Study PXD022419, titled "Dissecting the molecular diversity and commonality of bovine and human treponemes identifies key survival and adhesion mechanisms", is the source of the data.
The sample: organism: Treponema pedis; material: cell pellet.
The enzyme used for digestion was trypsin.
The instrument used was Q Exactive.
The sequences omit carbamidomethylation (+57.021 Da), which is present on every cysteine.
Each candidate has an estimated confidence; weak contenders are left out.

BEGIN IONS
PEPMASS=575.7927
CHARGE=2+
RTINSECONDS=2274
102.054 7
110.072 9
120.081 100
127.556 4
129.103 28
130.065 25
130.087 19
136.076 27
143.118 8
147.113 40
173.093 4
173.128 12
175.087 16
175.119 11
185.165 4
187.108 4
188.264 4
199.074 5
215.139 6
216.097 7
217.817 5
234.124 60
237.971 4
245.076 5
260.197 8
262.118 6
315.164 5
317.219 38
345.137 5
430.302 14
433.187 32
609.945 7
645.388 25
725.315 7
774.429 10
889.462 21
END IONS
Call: NFDESQIGIK
Match probability: 0.99
Mods: none
Monoisotopic mass: 1149.5666 Da
Matched intensity: 65%
Bonds covered: 7 of 9
Stretches of unproven order: N1-F2, S5-Q6
Annotated peaks:
y1: 147.113
y2: 260.197
y3: 317.219
y4: 430.302
y6: 645.388
y7: 774.429
y8: 889.462
b2: 262.118
y1-H2O: 129.103
y1-NH3: 130.087
a2: 234.124
internal SQ: 216.097
internal DE: 245.076
E immonium: 102.054
F immonium: 120.081